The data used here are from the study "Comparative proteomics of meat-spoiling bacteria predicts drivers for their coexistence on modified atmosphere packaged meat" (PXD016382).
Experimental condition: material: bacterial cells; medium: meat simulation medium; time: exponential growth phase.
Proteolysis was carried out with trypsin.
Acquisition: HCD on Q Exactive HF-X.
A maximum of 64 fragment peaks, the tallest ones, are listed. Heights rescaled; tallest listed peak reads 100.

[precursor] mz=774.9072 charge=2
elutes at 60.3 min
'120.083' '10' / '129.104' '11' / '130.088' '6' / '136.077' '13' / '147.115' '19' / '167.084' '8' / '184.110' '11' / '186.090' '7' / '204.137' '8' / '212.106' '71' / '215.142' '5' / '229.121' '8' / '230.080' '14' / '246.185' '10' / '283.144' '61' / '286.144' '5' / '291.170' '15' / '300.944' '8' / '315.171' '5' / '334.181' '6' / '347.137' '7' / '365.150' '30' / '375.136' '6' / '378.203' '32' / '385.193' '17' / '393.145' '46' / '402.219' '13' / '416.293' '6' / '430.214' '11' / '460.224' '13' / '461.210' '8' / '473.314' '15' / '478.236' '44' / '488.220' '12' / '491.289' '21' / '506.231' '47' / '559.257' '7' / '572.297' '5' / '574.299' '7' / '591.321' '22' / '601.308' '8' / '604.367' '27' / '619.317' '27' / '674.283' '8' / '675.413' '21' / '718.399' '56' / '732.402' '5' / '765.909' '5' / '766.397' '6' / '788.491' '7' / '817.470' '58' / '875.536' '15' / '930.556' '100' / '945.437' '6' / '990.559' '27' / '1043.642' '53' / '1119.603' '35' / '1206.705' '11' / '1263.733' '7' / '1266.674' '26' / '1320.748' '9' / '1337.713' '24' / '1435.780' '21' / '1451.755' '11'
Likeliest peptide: PNAFEDSLALLSSGK (confidence 99%)
Modifications: none; Chemical formula: C68H109N17O24; Calculated mass: 1547.7831 Da; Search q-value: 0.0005; From protein: Zinc-dependent alcohol dehydrogenase family protein (KII88_01880, A0AB35FY11); Protein's organism: Leuconostoc gelidum; Precursor neutral mass: 1547.800 Da
Peak annotations: 120.08 -> immonium F; 129.10 -> y1-H2O; 130.09 -> y1-NH3; 147.12 -> y1; 184.11 -> a2; 204.14 -> y2; 212.11 -> b2; 283.14 -> b3; 291.17 -> y3; 378.20 -> y4; 402.22 -> a4; 430.21 -> b4; 491.29 -> y5; 559.26 -> b5; 674.28 -> b6; 675.41 -> y7; 765.91 -> parent-H2O++; 766.40 -> parent-NH3++; 788.49 -> y8; 875.54 -> y9; 945.44 -> b9; 990.56 -> y10; 1119.60 -> y11; 1266.67 -> y12; 1337.71 -> y13; 1451.76 -> y14